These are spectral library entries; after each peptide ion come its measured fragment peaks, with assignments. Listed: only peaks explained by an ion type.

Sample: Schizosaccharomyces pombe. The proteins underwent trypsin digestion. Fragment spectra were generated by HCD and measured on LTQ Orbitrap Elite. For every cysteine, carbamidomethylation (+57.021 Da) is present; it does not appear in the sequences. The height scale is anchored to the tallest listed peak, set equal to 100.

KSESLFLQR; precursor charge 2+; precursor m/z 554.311
175.119 9 y1
198.124 3 b2-H2O
199.108 3 b2-NH3
216.133 8 b2
286.152 1 y2-NH3
303.177 4 y2
327.166 1 b3-H2O
328.153 2 b3-NH3
345.177 6 b3
414.201 1 b4-H2O
432.209 2 b4
527.285 3 b5-H2O
545.798 68 parent-NH3++
563.329 19 y4
676.413 10 y5
692.358 3 b6
763.446 25 y6
787.431 1 b7-H2O
805.446 3 b7
874.477 1 y7-H2O
892.488 31 y7
933.499 3 b8
961.509 8 y8-H2O
979.520 100 y8
Match confidence: confident, 99%

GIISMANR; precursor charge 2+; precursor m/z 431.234
143.118 43 a2
171.113 21 b2
173.129 3 internal IS-CO
175.119 2 y1
201.123 8 internal IS
246.124 1 y4++
284.197 8 b3
289.161 2 y2
337.178 1 y6-H2O++
346.181 11 y6++
353.221 2 b4-H2O
360.199 12 y3
371.228 2 b4
422.225 2 parent-H2O++
491.239 24 y4
560.258 3 y5-H2O
561.246 1 y5-NH3
578.271 100 y5
673.344 1 y6-H2O
691.355 62 y6
Match confidence: confident, 99%

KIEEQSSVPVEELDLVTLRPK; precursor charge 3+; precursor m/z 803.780
129.102 28 y1-H2O
169.133 6 internal VP-CO
197.128 6 internal VP
242.186 6 b2
244.166 26 y2
259.091 8 internal EE
326.171 18 internal PVE
357.235 5 y6++
371.228 6 b3
400.264 11 y3
413.782 17 y7++
455.212 21 internal PVEE
471.289 6 y8++
487.204 6 internal EELD
499.760 6 b9++
500.263 10 b4
513.347 13 y4
527.831 10 y9++
592.346 7 y10++
614.398 49 y5
678.336 12 b12++
683.323 24 internal PVEELD
713.466 52 y6
746.423 5 y13-NH3++
754.937 46 y13++
792.395 15 b14++
797.769 11 parent-H2O+++
798.105 30 parent-NH3+++
826.551 29 y7
883.453 13 b8-H2O
884.429 7 b8-NH3
891.496 12 y16++
901.462 100 b8
941.578 47 y8
955.520 8 y17++
1020.038 10 y18++
1054.664 16 y9
1083.588 21 b19++
1084.089 30 b19++ 13C
1097.585 20 b10
1141.100 11 y20++
1226.608 9 b11
1312.742 13 y11
1355.670 14 b12
Match confidence: confident, 99%